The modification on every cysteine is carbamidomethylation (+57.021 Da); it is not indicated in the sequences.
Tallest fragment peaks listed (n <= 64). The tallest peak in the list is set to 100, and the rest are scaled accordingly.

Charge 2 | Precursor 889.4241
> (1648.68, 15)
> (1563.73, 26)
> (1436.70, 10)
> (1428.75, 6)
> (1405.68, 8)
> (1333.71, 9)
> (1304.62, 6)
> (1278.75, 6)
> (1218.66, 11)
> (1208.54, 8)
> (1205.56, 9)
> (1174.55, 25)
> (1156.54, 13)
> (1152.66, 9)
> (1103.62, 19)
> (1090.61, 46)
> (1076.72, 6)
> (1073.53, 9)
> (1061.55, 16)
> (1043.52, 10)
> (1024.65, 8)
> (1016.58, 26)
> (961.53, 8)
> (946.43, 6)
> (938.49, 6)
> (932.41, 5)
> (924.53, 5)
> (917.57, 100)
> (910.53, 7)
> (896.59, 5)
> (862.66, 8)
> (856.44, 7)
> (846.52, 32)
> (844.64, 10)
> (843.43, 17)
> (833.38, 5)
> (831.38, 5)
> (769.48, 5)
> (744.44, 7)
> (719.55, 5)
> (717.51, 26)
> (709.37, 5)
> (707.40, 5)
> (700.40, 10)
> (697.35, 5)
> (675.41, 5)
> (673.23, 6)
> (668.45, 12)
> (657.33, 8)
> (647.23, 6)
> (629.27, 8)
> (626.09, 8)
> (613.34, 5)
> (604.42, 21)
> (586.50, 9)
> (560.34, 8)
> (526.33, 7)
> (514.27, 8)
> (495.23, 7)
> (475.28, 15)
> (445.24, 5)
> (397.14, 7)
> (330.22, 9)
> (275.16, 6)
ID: TLDDDDSVAEIESLAGK
How sure: near certain
Modifications: none
Monoisotopic mass: 1776.8265 Da
Protein: Hypothetical_protein_conserved (CGC20_22840, A0A3Q8IKU7)
Protein's organism: Leishmania donovani
Order taken from the database: T1-L2, S13-L14, A15-K17
Peak labels: 275.16: y3, 475.28: y5, 604.42: y6, 717.51: y7, 846.52: y8, 917.57: y9, 1016.58: y10, 1103.62: y11, 1218.66: y12, 1333.71: y13, 1563.73: y15, 330.22: b3, 445.24: b4, 560.34: b5, 675.41: b6, 932.41: b9, 1061.55: b10, 1174.55: b11, 700.40: y7-NH3, 657.33: b6-H2O, 744.44: b7-H2O, 843.43: b8-H2O, 1043.52: b10-H2O, 1156.54: b11-H2O, 647.23: a6, 833.38: a8

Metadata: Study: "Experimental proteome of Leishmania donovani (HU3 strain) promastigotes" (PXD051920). The sample is from Leishmania donovani. Conditions of this sample: strain: HU3; material: promastigote cells; time: mid-logarithmic growth phase; medium: RPMI with 10% fetal bovine serum and hemin. The enzyme used for digestion was trypsin. The measurements were made on LTQ Orbitrap Velos. Fragments were measured at unit resolution, so match them within 0.5 m/z.